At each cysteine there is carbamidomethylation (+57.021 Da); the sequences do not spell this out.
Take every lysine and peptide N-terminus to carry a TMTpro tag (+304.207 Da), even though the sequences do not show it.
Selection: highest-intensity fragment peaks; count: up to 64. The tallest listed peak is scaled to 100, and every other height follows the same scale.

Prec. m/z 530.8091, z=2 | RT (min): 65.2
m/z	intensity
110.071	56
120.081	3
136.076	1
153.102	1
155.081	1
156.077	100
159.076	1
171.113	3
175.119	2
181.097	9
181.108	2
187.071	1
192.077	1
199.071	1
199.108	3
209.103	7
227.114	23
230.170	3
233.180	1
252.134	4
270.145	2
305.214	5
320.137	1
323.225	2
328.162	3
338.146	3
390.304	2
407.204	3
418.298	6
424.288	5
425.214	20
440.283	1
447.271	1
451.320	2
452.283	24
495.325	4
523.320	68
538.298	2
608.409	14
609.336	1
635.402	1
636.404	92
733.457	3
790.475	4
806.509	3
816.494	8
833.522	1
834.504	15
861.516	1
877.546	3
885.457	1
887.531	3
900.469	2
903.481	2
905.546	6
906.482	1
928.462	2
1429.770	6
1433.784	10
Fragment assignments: y1 = 156.077, y2 = 227.114, y3 = 328.162, y4 = 425.214, y5 = 538.298, y6 = 609.336, b1 = 452.283, b2 = 523.320, b3 = 636.404, b4 = 733.457, b5 = 834.504, b6 = 905.546, y2-H2O = 209.103, y4-H2O = 407.204, b5-H2O = 816.494, b6-H2O = 887.531, a1 = 424.288, a2 = 495.325, a3 = 608.409, a5 = 806.509, a6 = 877.546, int PT-CO = 171.113, int PT-H2O = 181.097, int PT = 199.108, int PTA-H2O = 252.134, int PTA = 270.145, H immonium = 110.071, F immonium = 120.081, intact tag = 305.214
Candidate peptides:
1) FALPTAH | 0.99
PTMs: only the fixed ones; Error: -0.1 ppm; Bonds covered: 6 of 6; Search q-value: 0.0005; Protein: NADH-cytochrome b5 reductase 1 (Cyb5r1, Q5EB81); Residues: 66-72; Organism: Rattus norvegicus; Observed mass: 1059.604 Da

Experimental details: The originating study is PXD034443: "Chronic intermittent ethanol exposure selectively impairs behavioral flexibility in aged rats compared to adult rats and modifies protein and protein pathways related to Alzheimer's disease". Biological source: Rattus norvegicus. Sample details: material: hippocampus; time: young adult (8 weeks old at start); tmt mix: ethanol gavage and water gavage rats; fraction: 11. Proteins were cut into peptides with trypsin. Spectra from Q Exactive HF.